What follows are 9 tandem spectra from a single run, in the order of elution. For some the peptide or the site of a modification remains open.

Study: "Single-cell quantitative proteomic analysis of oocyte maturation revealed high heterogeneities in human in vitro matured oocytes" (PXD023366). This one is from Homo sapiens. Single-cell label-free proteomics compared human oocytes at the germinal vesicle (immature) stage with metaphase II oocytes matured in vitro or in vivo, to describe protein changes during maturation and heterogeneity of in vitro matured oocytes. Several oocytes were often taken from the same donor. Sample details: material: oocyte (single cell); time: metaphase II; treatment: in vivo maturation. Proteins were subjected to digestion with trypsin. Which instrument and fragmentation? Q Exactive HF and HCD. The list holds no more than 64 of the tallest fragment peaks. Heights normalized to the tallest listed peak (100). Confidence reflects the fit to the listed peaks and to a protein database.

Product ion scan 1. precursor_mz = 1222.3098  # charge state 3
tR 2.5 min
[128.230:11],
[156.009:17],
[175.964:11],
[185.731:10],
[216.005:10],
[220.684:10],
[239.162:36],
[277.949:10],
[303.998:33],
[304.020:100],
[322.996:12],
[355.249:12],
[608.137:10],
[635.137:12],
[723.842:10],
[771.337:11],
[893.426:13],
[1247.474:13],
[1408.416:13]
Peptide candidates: not identified
Observed mass: 3663.908 Da

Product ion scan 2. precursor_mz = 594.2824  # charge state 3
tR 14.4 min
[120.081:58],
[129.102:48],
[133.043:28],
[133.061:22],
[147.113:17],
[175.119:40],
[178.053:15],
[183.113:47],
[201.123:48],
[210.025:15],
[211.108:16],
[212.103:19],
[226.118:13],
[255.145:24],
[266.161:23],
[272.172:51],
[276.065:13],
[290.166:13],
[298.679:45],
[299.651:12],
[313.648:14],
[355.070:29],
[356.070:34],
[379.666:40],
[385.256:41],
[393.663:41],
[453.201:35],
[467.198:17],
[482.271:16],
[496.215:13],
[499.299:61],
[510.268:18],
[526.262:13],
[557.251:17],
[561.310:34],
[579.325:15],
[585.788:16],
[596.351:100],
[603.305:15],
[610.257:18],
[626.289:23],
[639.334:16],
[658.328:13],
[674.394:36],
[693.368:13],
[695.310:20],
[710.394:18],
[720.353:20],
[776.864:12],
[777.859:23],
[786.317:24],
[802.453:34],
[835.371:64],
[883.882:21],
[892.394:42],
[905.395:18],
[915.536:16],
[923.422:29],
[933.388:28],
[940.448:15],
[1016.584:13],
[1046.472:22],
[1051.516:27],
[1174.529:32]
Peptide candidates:
1. EVDC[Carbamidomethyl]C[Carbamidomethyl]TTLQLSNGKR | 99%
Precursor mass error: +0.6 ppm; Share of listed intensity explained: 17%; Species: Homo sapiens; Observed mass: 1779.825 Da
Explained peaks: {"imm C(cam)": 133.043, "y1": 175.119, "a2": 201.123, "b2-H2O": 211.108, "y5": 561.310, "y11^2": 639.334, "y6": 674.394, "y13^2": 776.864, "y7": 802.453, "y8": 915.536, "y9": 1016.584}

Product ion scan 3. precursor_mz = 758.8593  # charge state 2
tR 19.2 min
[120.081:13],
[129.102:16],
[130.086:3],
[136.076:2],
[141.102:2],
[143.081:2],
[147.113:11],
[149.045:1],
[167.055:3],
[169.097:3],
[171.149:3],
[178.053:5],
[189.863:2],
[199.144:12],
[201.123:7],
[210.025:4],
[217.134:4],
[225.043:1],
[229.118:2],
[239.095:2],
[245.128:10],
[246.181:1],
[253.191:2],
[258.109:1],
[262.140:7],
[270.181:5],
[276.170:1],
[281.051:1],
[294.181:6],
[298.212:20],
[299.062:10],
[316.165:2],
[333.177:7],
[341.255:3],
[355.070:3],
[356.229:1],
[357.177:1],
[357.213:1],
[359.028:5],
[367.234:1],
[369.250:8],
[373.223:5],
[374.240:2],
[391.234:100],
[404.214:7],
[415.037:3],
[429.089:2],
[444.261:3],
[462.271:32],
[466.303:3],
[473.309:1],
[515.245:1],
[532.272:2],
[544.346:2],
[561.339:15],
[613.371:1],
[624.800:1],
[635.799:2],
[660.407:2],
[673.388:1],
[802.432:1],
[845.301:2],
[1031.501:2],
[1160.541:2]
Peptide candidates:
1. DIQENDEEAVQVK | 90%
Precursor mass error: -0.8 ppm; Share of listed intensity explained: 15%; Species: Homo sapiens; Observed mass: 1515.704 Da
Explained peaks: {"y1-H2O": 129.102, "y1-NH3": 130.086, "y1": 147.113, "a2": 201.123, "b2": 229.118, "y2": 246.181, "y3-H2O": 356.229, "b3": 357.177, "y3-NH3": 357.213, "y3": 374.240, "y4": 473.309, "y5": 544.346, "y11-H2O^2": 635.799, "y6": 673.388, "y7": 802.432, "y9": 1031.501, "y10": 1160.541}

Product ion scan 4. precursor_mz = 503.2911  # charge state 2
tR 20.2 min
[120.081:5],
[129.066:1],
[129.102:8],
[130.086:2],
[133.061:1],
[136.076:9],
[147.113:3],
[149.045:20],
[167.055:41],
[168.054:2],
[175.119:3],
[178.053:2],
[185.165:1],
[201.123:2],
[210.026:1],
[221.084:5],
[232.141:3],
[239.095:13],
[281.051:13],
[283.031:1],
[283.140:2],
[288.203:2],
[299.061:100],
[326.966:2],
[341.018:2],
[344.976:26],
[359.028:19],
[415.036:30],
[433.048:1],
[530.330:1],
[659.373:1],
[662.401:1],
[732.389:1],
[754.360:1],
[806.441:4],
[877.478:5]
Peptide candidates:
1. KAFEIELR | 90%
Precursor mass error: +2.2 ppm; Share of listed intensity explained: 6%; Species: Homo sapiens; Observed mass: 1004.568 Da
Explained peaks: {"imm F": 120.081, "y1": 175.119, "y2": 288.203, "y4": 530.330, "y5": 659.373, "y6": 806.441, "y7": 877.478}

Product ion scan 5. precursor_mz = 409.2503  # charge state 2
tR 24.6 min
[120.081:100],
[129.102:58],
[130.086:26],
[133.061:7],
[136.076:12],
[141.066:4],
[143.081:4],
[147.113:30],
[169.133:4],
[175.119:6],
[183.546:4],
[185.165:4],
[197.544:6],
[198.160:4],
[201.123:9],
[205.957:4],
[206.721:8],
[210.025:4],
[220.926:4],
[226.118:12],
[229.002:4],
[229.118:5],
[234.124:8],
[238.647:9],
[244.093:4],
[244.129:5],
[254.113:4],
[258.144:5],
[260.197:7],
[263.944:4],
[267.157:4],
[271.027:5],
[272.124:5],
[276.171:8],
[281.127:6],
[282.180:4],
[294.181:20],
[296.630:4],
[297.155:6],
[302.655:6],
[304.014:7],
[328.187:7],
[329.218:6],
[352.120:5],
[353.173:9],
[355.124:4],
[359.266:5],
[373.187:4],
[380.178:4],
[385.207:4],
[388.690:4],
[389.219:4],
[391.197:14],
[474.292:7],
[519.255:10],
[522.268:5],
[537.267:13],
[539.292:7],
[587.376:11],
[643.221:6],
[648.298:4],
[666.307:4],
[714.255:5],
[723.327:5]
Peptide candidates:
1. MVIDVIK | 85%
Precursor mass error: +9.9 ppm; Share of listed intensity explained: 24%; Species: Homo sapiens; Observed mass: 816.486 Da
Explained peaks: {"y1-H2O": 129.102, "y1-NH3": 130.086, "y1": 147.113, "y2": 260.197, "y3": 359.266, "y4": 474.292, "y5": 587.376}

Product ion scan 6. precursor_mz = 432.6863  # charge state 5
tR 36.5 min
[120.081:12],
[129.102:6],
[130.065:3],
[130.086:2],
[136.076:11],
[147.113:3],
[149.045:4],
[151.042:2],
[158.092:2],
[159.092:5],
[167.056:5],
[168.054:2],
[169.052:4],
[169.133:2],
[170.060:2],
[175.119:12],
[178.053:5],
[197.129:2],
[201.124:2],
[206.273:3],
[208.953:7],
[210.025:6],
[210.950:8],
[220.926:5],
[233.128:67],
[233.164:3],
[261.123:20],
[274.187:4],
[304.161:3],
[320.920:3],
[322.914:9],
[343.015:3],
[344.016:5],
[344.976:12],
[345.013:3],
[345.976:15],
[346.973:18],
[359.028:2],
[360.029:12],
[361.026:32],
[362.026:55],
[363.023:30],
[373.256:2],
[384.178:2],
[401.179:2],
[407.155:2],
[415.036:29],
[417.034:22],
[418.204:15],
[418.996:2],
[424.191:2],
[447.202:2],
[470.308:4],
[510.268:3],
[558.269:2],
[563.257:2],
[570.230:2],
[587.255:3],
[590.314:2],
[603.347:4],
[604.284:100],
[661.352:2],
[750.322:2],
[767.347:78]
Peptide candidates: no peptide assigned
Observed mass: 2158.395 Da

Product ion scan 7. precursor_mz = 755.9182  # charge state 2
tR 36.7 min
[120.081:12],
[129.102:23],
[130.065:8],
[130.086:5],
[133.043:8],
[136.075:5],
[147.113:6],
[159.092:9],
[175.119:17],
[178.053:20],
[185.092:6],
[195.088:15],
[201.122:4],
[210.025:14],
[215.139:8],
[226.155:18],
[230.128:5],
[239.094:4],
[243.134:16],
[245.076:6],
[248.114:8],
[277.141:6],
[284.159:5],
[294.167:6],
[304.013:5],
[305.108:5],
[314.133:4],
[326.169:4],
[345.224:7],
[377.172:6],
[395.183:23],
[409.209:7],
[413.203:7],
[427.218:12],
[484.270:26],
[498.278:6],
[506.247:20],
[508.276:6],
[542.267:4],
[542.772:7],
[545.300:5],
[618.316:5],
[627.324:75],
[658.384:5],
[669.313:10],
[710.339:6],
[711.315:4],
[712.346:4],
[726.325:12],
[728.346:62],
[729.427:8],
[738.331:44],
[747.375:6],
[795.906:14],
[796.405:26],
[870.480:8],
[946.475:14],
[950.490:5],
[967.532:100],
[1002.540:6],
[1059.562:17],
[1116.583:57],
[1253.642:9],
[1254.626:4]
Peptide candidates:
1. IETTVPPSGLNLNR | 90%
Precursor mass error: +4.5 ppm; Share of listed intensity explained: 22%; Species: Homo sapiens; Observed mass: 1509.822 Da
Explained peaks: {"y1": 175.119, "a2": 215.139, "b2": 243.134, "b3-H2O": 326.169, "b4-H2O": 427.218, "y9^2": 484.270, "y4-H2O": 498.278, "y8": 870.480, "y9": 967.532}

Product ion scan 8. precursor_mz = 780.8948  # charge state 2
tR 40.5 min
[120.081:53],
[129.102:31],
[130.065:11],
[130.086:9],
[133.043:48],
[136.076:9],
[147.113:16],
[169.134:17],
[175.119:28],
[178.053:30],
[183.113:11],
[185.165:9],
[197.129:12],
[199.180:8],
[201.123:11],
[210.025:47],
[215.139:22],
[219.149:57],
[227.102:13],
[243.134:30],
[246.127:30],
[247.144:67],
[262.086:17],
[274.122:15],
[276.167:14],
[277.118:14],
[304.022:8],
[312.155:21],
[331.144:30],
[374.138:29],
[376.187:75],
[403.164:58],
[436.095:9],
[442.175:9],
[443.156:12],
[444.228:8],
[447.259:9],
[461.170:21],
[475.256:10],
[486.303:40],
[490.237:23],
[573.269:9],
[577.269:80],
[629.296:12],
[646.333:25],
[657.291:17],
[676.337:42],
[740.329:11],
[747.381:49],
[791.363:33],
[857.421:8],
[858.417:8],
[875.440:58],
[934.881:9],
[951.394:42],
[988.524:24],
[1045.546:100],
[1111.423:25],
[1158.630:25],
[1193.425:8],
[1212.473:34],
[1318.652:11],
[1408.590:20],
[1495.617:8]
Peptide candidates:
1. LEC[Carbamidomethyl]LGLQTC[Carbamidomethyl]PITR | 99%
Precursor mass error: -3.2 ppm; Share of listed intensity explained: 36%; Species: Homo sapiens; Observed mass: 1559.775 Da
Explained peaks: {"imm C(cam)": 133.043, "y1": 175.119, "a2": 215.139, "b2": 243.134, "y2": 276.167, "internal C[Carbamidomethyl]LG": 331.144, "b3": 403.164, "internal C[Carbamidomethyl]LGL": 444.228, "y4": 486.303, "b5": 573.269, "y5": 646.333, "y6": 747.381, "y7-NH3": 858.417, "y7": 875.440, "y8": 988.524, "y9": 1045.546, "y10": 1158.630, "y11": 1318.652}
Apparently also in the isolation window: VFEVPEM[Oxidation]SPVTC[Carbamidomethyl]C[Carbamidomethyl]DVSSNNR (3+, m/z 781.68): b2 247.144, b3 376.187, b4 475.256, y4 490.237, y5 577.269, y6 676.337, y7 791.363, y8 951.394, y9 1111.423, y10 1212.473, y12 1408.590, y13 1495.617

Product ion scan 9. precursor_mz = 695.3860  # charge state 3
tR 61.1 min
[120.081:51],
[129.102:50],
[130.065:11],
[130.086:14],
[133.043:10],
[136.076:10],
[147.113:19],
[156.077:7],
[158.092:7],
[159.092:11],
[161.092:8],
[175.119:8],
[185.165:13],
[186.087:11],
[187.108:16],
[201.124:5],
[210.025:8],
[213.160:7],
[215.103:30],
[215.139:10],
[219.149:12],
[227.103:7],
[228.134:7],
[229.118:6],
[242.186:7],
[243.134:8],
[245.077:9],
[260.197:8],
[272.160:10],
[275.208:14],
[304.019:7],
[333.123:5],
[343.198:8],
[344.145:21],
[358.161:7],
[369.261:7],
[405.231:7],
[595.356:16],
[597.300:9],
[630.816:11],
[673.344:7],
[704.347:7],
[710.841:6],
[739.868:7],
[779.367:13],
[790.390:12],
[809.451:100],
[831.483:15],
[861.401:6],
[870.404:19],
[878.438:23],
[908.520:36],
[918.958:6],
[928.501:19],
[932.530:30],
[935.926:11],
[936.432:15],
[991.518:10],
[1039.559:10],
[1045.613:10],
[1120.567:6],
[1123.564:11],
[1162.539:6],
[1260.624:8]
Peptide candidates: no confident match
Observed mass: 2083.136 Da
Seems to contain ions of: LVRPEVDVMC[Carbamidomethyl]TAFHDNEETFLKK (4+, m/z 695.35): y1 147.113, b2 213.160, y2 275.208, b3 369.261, b5 595.356, b7 809.451, b8 908.520, b9 1039.559, y9 1123.564, y10 1260.624